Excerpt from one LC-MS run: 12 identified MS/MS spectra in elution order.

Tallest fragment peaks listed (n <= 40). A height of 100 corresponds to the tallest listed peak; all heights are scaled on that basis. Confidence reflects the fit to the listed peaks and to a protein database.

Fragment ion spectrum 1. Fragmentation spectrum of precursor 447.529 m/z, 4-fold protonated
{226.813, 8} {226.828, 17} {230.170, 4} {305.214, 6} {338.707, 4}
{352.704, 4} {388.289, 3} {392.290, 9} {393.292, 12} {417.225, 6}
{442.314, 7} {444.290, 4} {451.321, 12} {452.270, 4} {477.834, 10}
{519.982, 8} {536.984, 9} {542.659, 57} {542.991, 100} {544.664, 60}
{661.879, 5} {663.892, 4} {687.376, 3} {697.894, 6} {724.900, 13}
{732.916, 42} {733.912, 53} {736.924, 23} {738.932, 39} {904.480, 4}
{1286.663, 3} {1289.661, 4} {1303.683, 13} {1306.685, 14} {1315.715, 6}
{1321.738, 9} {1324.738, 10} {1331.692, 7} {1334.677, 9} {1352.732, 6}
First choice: [TMTpro]-RNEEAK[TMTpro]K[TMTpro]
Estimated confidence: 90%
Chemical formula: C59[13C]21H138N16[15N]6O22
Backbone bonds with an ion: 5 of 6
Peak labels: y1+ = 451.321, y3++ = 477.834, y2++ = 442.314, b4++ = 417.225, whole tag = 305.214, y6++ = 663.892, b3++ = 352.704, b5+ = 904.480, b3-NH3+ = 687.376

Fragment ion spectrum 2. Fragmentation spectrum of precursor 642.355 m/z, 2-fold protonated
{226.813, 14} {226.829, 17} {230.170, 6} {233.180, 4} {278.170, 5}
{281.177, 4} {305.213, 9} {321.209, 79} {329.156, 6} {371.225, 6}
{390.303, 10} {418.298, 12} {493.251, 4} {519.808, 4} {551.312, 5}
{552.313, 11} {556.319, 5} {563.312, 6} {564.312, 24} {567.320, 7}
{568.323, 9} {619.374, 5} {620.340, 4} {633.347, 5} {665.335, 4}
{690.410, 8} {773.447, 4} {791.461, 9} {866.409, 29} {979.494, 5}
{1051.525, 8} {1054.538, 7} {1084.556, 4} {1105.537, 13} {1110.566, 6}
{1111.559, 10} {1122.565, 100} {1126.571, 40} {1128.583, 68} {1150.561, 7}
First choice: [TMTpro]-IGGSATFNGR
Estimated confidence: 90%
Chemical formula: C49[13C]7H91N15[15N]2O17
Backbone bonds with an ion: 4 of 9
Peak labels: y9+ = 866.409, b1+ = 418.298, a1+ = 390.303, whole tag = 305.213, b6+ = 791.461, b5+ = 690.410, y3-NH3+ = 329.156, p-H2O++ = 633.347, b4+ = 619.374, y6+ = 665.335, y4+ = 493.251, b6-H2O+ = 773.447

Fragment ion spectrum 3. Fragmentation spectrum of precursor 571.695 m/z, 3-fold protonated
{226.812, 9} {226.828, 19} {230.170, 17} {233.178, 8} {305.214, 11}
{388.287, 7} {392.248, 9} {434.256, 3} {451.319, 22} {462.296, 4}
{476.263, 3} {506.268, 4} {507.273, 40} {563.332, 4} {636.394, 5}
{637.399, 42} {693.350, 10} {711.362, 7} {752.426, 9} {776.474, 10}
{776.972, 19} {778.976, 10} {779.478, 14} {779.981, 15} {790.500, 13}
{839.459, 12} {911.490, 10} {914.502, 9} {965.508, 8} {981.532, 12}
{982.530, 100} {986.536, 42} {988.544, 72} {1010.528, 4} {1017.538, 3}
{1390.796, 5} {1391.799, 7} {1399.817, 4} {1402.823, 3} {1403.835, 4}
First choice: [TMTpro]-EGK[TMTpro]PELK[TMTpro]
Estimated confidence: 85%
Chemical formula: C59[13C]21H136N12[15N]6O21
Backbone bonds with an ion: 3 of 6
Peak labels: y1+ = 451.319, y4+ = 790.500, whole tag = 305.214, b3++ = 462.296, b1+ = 434.256

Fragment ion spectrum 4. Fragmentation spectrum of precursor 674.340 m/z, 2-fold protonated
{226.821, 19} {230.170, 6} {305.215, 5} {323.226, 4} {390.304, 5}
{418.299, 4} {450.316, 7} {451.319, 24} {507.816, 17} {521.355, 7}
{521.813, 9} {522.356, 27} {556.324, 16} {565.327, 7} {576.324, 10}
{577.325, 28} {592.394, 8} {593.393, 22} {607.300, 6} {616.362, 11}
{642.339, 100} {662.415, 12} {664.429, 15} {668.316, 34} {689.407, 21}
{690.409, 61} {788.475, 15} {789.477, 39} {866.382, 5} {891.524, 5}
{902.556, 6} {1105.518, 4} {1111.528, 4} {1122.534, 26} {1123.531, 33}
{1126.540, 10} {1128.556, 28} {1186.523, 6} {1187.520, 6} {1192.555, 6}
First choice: [TMTpro]-LM[Oxidation]DLGC[Carbamidomethyl]YR
Estimated confidence: 90%
Chemical formula: C51[13C]7H95N13[15N]2O17S2
Backbone bonds with an ion: 3 of 7
Peak labels: p-CH4SO++ = 642.339, y5+ = 668.316, b3-CH4SO+ = 616.362, b2+ = 565.327, a1+ = 390.304, y7-CH4SO+ = 866.382, whole tag = 305.215, b1+ = 418.299

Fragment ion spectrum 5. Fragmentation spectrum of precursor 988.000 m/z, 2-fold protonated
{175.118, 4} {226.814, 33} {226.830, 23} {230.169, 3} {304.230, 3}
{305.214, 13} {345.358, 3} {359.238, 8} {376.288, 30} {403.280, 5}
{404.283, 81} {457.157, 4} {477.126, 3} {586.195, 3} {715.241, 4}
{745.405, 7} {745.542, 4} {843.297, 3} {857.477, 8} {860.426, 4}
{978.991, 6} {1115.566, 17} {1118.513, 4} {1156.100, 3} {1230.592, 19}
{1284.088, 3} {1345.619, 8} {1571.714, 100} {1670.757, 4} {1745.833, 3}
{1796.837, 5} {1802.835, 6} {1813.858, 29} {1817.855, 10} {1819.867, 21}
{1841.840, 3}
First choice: [TMTpro]-VPEDDEEQQLEALR
Estimated confidence: 99%
Chemical formula: C77[13C]7H136N20[15N]2O32
Backbone bonds with an ion: 7 of 13
Peak labels: y13+ = 1571.714, b1+ = 404.283, a1+ = 376.288, y10+ = 1230.592, y9+ = 1115.566, whole tag = 305.214, y11+ = 1345.619, y3+ = 359.238, y7+ = 857.477, b4+ = 745.405, p-H2O++ = 978.991, y1+ = 175.118, b7+ = 1118.513, b5+ = 860.426, internal-PEDD = 457.157, internal-PEDDEE = 715.241, b12-NH3+ = 1670.757, internal-PEDDE = 586.195

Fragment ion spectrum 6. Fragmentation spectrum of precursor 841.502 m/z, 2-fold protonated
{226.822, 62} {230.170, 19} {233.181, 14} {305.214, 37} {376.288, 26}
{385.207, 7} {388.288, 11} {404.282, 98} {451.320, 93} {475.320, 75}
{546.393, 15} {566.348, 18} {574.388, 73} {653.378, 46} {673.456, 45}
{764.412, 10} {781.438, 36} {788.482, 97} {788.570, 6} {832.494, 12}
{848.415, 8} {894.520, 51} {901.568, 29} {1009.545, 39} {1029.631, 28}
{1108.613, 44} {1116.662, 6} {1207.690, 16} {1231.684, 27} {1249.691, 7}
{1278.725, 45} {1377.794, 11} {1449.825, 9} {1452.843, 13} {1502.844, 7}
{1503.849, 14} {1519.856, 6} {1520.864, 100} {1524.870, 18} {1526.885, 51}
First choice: [TMTpro]-VAVVDIQSDK[TMTpro]
Estimated confidence: 99%
Chemical formula: C62[13C]14H130N14[15N]4O23
Backbone bonds with an ion: 9 of 9
Peak labels: b1+ = 404.282, b5+ = 788.482, y1+ = 451.320, b2+ = 475.320, b3+ = 574.388, y5+ = 894.520, y3+ = 653.378, b4+ = 673.456, y9+ = 1278.725, y7+ = 1108.613, y6+ = 1009.545, whole tag = 305.214, y4+ = 781.438, b6+ = 901.568, b7+ = 1029.631, b9+ = 1231.684, a1+ = 376.288, y2+ = 566.348, y8+ = 1207.690, a3+ = 546.393, p-H2O++ = 832.494, y4-NH3+ = 764.412, internal-AVVD = 385.207, b8+ = 1116.662

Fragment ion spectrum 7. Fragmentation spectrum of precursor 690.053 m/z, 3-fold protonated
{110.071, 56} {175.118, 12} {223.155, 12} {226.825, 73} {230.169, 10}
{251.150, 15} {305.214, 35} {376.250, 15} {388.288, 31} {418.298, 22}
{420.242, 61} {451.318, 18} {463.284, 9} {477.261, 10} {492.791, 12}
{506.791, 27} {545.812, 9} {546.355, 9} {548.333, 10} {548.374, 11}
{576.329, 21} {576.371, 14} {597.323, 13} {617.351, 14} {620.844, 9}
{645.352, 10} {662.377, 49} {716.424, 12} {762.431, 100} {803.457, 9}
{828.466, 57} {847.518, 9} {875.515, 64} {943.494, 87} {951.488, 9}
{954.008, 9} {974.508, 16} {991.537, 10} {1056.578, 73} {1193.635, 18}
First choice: [TMTpro]-LQTDLHIDGNLQQLR
Estimated confidence: 99%
Chemical formula: C83[13C]7H151N25[15N]2O28
Backbone bonds with an ion: 8 of 14
Peak labels: b4+ = 762.431, y8+ = 943.494, y9+ = 1056.578, b5+ = 875.515, y7+ = 828.466, immonium H = 110.071, whole tag = 305.214, b6++ = 506.791, b1+ = 418.298, y10+ = 1193.635, internal-LH = 251.150, y10++ = 597.323, y1+ = 175.118, internal-LH-CO = 223.155, y11-NH3++ = 645.352, b2+ = 546.355, b8++ = 620.844, a5+ = 847.518

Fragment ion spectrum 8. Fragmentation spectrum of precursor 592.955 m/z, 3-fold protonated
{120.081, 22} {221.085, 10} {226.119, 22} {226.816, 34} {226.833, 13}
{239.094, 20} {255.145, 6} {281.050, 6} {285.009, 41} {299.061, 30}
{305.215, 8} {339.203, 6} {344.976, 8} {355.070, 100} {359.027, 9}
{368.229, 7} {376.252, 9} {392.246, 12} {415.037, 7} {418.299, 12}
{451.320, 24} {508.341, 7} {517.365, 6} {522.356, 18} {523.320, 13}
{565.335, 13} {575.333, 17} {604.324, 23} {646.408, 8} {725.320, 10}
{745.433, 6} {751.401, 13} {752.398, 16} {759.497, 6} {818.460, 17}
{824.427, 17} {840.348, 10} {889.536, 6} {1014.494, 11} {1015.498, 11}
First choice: [TMTpro]-AFWDIDYNSGER
Estimated confidence: 90%
Chemical formula: C74[13C]7H114N18[15N]2O25
Backbone bonds with an ion: 5 of 11
Peak labels: immonium F = 120.081, b4+ = 824.427, b2+ = 523.320, y6+ = 725.320, y7+ = 840.348, b1+ = 376.252, whole tag = 305.215

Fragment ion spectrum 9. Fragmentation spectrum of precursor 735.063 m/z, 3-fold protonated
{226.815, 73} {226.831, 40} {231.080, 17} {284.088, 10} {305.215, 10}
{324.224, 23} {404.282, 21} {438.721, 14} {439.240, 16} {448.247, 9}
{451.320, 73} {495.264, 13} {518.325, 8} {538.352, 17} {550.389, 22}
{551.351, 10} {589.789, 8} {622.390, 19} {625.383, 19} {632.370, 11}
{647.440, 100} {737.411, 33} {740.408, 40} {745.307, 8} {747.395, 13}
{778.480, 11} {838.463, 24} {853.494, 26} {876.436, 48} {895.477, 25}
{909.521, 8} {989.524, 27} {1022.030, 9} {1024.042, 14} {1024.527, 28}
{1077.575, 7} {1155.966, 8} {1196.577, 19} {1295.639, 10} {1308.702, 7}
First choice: [TMTpro]-VFADTGENGVMMPVK[TMTpro]
Estimated confidence: 99%
Chemical formula: C85[13C]14H161N19[15N]4O28S2
Backbone bonds with an ion: 12 of 14
Peak labels: y3+ = 647.440, y1+ = 451.320, b4+ = 737.411, b7+ = 1024.527, b6+ = 895.477, b5+ = 838.463, y3++ = 324.224, y2+ = 550.389, b1+ = 404.282, b3+ = 622.390, y4+ = 778.480, b2+ = 551.351, whole tag = 305.215, y5+ = 909.521, y9+ = 1308.702

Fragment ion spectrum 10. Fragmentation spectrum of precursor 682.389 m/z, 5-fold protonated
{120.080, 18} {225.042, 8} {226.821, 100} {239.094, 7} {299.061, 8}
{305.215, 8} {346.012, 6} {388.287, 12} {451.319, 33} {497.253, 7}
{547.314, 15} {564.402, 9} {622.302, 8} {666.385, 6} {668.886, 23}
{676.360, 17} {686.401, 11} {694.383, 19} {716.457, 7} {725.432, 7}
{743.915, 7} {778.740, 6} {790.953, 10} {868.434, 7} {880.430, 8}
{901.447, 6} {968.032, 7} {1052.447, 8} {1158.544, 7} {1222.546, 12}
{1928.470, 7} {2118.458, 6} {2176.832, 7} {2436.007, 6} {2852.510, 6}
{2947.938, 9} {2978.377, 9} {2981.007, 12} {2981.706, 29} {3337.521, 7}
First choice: [TMTpro]-DQAGIDK[TMTpro]IMIDLDGTENK[TMTpro]SK[TMTpro]
Estimated confidence: 90%
Chemical formula: C123[13C]28H255N29[15N]8O47S
Backbone bonds with an ion: 7 of 19
Peak labels: y1+ = 451.319, b7++ = 668.886, b4+ = 676.360, y7++ = 686.401, b9++ = 790.953, whole tag = 305.215, b8++ = 725.432, y8++ = 743.915, b18-H2O+ = 2852.510

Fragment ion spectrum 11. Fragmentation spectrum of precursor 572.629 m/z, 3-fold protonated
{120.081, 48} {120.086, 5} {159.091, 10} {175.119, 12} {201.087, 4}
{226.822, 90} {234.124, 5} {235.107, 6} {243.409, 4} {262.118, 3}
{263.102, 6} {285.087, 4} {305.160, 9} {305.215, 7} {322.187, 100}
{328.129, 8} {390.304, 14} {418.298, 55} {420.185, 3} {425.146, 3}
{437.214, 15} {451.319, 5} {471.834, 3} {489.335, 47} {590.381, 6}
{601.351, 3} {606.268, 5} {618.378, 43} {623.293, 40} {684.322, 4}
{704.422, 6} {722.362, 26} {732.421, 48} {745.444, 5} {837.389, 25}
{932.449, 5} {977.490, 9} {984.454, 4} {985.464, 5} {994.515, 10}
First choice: [TMTpro]-IAENFDVWDFR
Estimated confidence: 99%
Chemical formula: C74[13C]7H115N17[15N]2O22
Backbone bonds with an ion: 10 of 10
Peak labels: y2+ = 322.187, b1+ = 418.298, immonium F = 120.081, b4+ = 732.421, b2+ = 489.335, b3+ = 618.378, y4+ = 623.293, y5+ = 722.362, y6+ = 837.389, y3+ = 437.214, a1+ = 390.304, y1+ = 175.119, b6+ = 994.515, immonium W = 159.091, y2-NH3+ = 305.160, b6-NH3+ = 977.490, whole tag = 305.215, internal-FD = 263.102, a4+ = 704.422, internal-FD-CO = 235.107, a3+ = 590.381, y7+ iso1 = 985.464, y4-NH3+ = 606.268, internal-NF-CO = 234.124, y7+ = 984.454, internal-AE = 201.087, y3-NH3+ = 420.185, internal-NF = 262.118

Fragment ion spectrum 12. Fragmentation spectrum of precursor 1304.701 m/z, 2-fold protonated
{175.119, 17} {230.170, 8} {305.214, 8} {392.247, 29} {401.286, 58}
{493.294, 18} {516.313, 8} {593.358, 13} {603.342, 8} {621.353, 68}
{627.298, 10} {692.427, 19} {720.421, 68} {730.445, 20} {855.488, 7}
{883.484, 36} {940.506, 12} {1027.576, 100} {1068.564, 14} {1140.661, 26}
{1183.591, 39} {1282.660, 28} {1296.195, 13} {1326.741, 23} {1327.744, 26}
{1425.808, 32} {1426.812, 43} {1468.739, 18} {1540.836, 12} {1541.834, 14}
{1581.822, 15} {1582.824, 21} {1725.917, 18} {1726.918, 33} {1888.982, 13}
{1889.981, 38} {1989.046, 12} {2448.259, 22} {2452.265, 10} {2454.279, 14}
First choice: [TMTpro]-STQVYGQDVWLPAETLDLIR
Estimated confidence: 99%
Chemical formula: C112[13C]7H187N27[15N]2O36
Backbone bonds with an ion: 15 of 19
Peak labels: y9+ = 1027.576, b4+ = 720.421, b3+ = 621.353, y3+ = 401.286, y12+ iso1 = 1426.812, b8+ = 1183.591, b5+ = 883.484, y15+ iso1 = 1726.918, y12+ = 1425.808, b1+ = 392.247, b9+ = 1282.660, y11+ iso1 = 1327.744, y10+ = 1140.661, y11+ = 1326.741, b11+ iso1 = 1582.824, y6+ = 730.445, a4+ = 692.427, b2+ = 493.294, b10+ = 1468.739, y15+ = 1725.917, y1+ = 175.119, b11+ = 1581.822, y13+ iso1 = 1541.834, b7+ = 1068.564, p-NH3++ = 1296.195, y16+ = 1888.982, a3+ = 593.358, y13+ = 1540.836, b6+ = 940.506, internal-PAETLD = 627.298, whole tag = 305.214, y4+ = 516.313, b3-H2O+ = 603.342, a5+ = 855.488

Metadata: Digested with trypsin. The experiment used Orbitrap Fusion Lumos as its mass spectrometer.